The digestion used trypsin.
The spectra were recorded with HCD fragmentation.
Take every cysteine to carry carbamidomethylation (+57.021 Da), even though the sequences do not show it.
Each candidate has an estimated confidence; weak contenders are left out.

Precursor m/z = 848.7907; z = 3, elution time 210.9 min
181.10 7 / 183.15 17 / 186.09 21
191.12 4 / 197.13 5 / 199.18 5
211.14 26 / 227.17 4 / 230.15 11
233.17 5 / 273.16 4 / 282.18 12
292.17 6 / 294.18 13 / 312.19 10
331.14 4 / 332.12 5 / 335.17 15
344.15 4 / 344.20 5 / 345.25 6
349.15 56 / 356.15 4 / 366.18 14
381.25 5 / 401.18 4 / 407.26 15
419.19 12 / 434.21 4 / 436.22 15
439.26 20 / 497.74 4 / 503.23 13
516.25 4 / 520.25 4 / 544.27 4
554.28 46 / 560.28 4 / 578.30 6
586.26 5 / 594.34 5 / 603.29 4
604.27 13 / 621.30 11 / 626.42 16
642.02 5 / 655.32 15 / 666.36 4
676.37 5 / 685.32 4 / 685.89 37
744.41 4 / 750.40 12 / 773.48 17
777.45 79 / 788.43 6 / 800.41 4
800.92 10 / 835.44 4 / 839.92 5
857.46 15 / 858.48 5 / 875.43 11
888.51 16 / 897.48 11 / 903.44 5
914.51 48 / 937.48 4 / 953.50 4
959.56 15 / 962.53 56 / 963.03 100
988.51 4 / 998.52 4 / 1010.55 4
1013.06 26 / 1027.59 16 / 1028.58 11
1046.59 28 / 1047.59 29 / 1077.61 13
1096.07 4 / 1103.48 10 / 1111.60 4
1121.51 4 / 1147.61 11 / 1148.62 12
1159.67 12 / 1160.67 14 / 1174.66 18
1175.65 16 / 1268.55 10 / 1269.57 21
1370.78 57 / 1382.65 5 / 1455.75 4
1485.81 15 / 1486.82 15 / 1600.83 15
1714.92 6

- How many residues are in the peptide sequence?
  22 amino acid residues.

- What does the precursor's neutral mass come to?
  Result 2543.350 Da; calc: (m/z − 1.00728) × 3.

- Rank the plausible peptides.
  NAYK[Carbamyl]TPLLDDPVFIHPSSVLFK
Confidence in the match: secure

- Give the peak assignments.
  294.18 y2
407.26 y3
777.45 y7
914.51 y8
1027.59 y9
1174.66 y10
1370.78 y12
685.89 y12^2
1485.81 y13
1600.83 y14
800.92 y14^2
857.46 y15^2
962.53 y17^2
1013.06 y18^2
186.09 b2
349.15 b3
520.25 b4
621.30 b5
897.48 y8-NH3
1010.55 y9-NH3
331.14 b3-H2O
332.12 b3-NH3
503.23 b4-NH3
603.29 b5-H2O
604.27 b5-NH3
875.43 b15-H2O^2
183.15 internal PL-CO
197.13 internal PV
199.18 internal LL-CO
211.14 internal PL
227.17 internal LL
273.16 internal K[Carbamyl]T
335.17 internal YK[Carbamyl]
344.15 internal LDD
344.20 internal PVF
436.22 internal YK[Carbamyl]T
439.26 internal PLLD
554.28 internal PLLDD
594.34 internal PVFIH
963.03 y17^2 M+1
1486.82 y13 M+1

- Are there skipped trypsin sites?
  Missed sites: 0.

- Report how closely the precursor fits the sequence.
  Calculated m/z 848.7881 implies an error of +3.1 ppm.

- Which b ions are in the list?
  b2, b3, b4 and b5.